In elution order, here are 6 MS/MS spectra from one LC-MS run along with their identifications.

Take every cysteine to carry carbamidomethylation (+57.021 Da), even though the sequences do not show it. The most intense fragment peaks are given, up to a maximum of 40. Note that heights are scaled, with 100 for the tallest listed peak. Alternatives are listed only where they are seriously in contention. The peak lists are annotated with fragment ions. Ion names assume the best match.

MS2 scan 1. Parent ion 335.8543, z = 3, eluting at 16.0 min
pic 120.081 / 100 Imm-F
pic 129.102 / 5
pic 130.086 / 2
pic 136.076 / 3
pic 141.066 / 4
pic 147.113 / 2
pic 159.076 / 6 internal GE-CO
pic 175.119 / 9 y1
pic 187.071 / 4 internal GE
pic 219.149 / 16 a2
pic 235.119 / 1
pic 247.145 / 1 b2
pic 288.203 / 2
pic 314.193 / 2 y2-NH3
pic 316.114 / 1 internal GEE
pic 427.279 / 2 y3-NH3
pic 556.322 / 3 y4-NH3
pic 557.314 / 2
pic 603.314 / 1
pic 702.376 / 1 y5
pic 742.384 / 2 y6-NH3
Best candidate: FVGEEIRR [90%]
Observed mass: 1004.541 Da

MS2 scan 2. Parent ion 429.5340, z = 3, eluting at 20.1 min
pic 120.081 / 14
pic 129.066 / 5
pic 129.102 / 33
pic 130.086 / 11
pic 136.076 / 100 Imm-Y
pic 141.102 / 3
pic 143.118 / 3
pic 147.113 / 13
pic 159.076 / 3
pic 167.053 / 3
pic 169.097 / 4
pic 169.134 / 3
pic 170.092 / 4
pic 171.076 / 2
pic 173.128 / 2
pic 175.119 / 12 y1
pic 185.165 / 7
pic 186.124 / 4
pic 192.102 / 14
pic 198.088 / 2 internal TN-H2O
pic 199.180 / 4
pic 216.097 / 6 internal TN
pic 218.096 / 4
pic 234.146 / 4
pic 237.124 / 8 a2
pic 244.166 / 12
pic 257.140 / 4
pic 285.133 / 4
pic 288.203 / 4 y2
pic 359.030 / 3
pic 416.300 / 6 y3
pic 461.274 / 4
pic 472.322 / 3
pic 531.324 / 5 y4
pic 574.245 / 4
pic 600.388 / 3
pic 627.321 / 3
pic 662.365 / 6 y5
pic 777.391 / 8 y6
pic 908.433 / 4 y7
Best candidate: YTNMDMDKLR [99%]
Observed mass: 1285.580 Da

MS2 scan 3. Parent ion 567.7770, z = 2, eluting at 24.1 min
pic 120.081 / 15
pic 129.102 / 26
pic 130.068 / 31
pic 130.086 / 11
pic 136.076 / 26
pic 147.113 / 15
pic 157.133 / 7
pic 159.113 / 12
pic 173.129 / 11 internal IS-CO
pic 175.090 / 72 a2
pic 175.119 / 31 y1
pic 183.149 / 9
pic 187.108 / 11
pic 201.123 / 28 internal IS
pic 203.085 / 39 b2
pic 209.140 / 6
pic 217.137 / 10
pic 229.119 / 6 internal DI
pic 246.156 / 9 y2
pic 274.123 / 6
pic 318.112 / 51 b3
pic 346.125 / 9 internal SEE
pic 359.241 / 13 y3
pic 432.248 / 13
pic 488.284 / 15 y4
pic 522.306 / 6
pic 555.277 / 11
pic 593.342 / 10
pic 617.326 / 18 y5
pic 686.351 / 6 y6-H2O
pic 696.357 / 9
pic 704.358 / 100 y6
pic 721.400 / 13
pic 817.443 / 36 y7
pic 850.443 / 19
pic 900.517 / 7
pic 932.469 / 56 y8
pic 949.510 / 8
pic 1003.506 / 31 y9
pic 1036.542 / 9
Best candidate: MADISEEIAR [99%]
Observed mass: 1133.539 Da

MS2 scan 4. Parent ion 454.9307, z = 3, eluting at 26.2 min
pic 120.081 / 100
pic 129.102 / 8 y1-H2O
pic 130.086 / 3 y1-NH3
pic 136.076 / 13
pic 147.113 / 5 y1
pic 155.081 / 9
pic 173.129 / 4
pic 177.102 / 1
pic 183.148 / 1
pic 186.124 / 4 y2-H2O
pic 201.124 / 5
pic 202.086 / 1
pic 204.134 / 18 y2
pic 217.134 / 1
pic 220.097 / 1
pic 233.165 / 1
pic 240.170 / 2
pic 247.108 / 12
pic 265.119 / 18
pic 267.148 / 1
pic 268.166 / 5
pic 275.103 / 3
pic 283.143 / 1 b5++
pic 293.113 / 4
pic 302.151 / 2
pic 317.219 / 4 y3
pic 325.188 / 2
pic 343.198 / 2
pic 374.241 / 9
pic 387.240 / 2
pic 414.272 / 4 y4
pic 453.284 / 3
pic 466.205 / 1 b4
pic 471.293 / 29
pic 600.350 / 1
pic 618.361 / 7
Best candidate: AQEHVLASIPLGK [90%]
Observed mass: 1361.770 Da

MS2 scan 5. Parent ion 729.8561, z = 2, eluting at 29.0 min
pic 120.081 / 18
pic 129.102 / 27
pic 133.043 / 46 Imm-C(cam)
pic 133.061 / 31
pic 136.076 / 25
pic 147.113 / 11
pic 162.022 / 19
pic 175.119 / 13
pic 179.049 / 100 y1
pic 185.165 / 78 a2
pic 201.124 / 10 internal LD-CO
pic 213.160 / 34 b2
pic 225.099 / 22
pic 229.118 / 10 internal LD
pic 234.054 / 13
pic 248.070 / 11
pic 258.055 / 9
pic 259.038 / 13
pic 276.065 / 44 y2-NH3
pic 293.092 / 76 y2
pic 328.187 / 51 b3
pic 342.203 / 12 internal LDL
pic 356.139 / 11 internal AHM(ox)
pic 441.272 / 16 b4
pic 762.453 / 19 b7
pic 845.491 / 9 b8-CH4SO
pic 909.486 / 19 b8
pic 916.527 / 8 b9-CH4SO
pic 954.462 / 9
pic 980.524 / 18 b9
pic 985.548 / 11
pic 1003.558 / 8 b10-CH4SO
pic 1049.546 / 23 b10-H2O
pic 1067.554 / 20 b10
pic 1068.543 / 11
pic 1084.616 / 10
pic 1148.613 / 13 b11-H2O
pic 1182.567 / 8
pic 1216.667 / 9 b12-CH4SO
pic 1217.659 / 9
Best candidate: VLDLIAHM(ox)ASVNC [99%]
Observed mass: 1457.698 Da

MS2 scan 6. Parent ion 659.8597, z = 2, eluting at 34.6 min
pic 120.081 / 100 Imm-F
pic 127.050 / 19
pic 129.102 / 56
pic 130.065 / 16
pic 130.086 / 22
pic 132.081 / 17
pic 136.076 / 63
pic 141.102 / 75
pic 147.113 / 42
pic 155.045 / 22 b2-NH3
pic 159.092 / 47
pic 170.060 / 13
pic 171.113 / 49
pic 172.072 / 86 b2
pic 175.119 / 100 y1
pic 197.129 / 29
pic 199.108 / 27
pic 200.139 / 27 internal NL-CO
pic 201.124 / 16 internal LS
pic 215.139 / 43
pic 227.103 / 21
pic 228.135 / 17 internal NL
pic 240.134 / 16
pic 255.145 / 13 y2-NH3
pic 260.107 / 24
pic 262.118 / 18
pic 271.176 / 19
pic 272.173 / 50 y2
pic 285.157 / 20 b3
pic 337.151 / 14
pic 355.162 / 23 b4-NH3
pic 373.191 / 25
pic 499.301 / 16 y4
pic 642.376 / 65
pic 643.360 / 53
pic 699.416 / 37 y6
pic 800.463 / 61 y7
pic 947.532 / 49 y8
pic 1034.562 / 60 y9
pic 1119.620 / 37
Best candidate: GNLSFTSINLPR [99%]
Observed mass: 1317.705 Da

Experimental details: Digestion of the proteins employed trypsin. Mass spectrometer Q Exactive HF, fragmentation HCD.